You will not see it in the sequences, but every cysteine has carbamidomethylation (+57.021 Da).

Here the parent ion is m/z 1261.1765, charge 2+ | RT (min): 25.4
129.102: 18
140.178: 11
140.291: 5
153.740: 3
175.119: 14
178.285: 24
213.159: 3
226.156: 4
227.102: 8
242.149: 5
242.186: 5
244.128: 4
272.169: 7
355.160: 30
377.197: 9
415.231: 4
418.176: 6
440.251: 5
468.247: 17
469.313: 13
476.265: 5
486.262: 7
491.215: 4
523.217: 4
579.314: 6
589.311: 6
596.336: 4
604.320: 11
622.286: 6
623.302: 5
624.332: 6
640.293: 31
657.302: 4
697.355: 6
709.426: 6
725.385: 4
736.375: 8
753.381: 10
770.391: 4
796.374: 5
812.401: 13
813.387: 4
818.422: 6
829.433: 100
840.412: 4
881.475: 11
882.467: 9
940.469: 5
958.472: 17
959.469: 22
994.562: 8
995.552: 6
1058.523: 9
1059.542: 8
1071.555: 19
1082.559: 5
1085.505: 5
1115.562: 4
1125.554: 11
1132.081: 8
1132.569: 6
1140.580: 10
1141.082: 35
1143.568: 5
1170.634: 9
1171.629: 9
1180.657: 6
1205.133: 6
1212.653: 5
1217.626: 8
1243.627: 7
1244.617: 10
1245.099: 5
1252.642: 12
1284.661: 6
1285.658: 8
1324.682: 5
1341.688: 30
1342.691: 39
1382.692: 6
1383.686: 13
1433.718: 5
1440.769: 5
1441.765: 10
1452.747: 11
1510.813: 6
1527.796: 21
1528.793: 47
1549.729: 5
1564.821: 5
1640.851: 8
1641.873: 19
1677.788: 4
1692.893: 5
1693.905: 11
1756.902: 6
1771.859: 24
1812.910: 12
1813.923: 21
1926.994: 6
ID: LKPEQLGDISVGNVLEPGAGAVMAR (prob. 99%)
Elemental formula: C109H185N31O35S | Precursor mass error: +0.6 ppm | Explained intensity: 49% | Cleavages seen: 16 of 24 | Source protein: 3-ketoacyl-CoA thiolase A, peroxisomal (Acaa1a, Q921H8) | Position in protein: 78-102 | Protein's organism: Mus musculus
Assignments:
m/z 175.119: y1
m/z 242.186: b2
m/z 244.128: internal-SVG
m/z 355.160: internal-PEQ
m/z 377.197: y3
m/z 468.247: internal-PEQL
m/z 476.265: y4
m/z 579.314: b5-NH3
m/z 596.336: b5
m/z 604.320: y6
m/z 640.293: internal-PEQLGD
m/z 709.426: b6
m/z 812.401: y9-NH3
m/z 829.433: y9
m/z 881.475: b8
m/z 940.469: y10-H2O
m/z 958.472: y10
m/z 994.562: b9
m/z 1071.555: y11
m/z 1132.081: y23-NH3^2
m/z 1140.580: y23^2
m/z 1170.634: y12
m/z 1171.629: y12 13C
m/z 1180.657: b11
m/z 1252.642: p-NH3^2
m/z 1284.661: y13
m/z 1285.658: y13 13C
m/z 1324.682: y14-NH3
m/z 1341.688: y14
m/z 1342.691: y14 13C
m/z 1440.769: y15
m/z 1527.796: y16
m/z 1640.851: y17
m/z 1692.893: b16
m/z 1812.910: y19
m/z 1813.923: y19 13C

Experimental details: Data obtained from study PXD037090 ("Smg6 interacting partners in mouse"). Taxonomy: Mus musculus. Recorded for this sample: material: chromatoid body from testis; genotype: Smg6 germ-cell conditional knockout (Ngn3-Cre); extract: DDX4 immunoprecipitation (chromatoid body isolation). The sample was digested using trypsin. Note that the data were acquired on LTQ Orbitrap Elite with HCD fragmentation.